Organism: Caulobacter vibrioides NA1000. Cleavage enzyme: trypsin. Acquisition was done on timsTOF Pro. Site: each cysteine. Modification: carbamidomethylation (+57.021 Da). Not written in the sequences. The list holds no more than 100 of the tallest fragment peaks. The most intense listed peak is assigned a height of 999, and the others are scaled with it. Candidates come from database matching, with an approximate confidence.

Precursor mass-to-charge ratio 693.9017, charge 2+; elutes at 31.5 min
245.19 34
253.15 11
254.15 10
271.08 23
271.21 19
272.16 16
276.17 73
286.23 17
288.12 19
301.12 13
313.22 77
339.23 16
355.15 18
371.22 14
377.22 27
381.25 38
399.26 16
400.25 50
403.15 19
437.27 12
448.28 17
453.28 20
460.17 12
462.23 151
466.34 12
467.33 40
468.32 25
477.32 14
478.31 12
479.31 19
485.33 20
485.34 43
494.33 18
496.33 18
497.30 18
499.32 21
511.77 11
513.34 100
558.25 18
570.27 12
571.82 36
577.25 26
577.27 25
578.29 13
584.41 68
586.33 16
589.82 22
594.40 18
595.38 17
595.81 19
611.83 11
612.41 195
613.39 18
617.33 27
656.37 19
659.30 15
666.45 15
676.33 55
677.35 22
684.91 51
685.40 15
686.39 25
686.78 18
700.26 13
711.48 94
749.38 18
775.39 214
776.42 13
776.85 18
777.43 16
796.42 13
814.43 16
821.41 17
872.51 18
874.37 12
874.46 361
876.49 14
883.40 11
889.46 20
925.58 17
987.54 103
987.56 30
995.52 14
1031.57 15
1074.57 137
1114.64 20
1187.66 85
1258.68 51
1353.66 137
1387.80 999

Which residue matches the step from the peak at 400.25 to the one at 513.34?
It works out to 113.09, which fits leucine or isoleucine (L/I) (residue mass 113.08).

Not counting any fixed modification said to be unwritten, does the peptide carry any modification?
No.

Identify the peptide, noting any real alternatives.
KALSLVVVDGETR [99%]

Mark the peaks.
254.15 (ALS-H2O internal) | 272.16 (ALS internal) | 276.17 (y2) | 288.12 (GET internal) | 313.22 (b3) | 399.26 (SLVV internal) | 400.25 (b4) | 462.23 (y4) | 485.34 (a5) | 513.34 (b5) | 577.25 (y5) | 584.41 (a6) | 594.40 (b6-H2O) | 595.38 (b6-NH3) | 612.41 (b6) | 659.30 (y6-NH3) | 676.33 (y6) | 711.48 (b7) | 775.39 (y7) | 874.46 (y8) | 925.58 (b9) | 987.54 (y9) | 1074.57 (y10) | 1187.66 (y11) | 1258.68 (y12)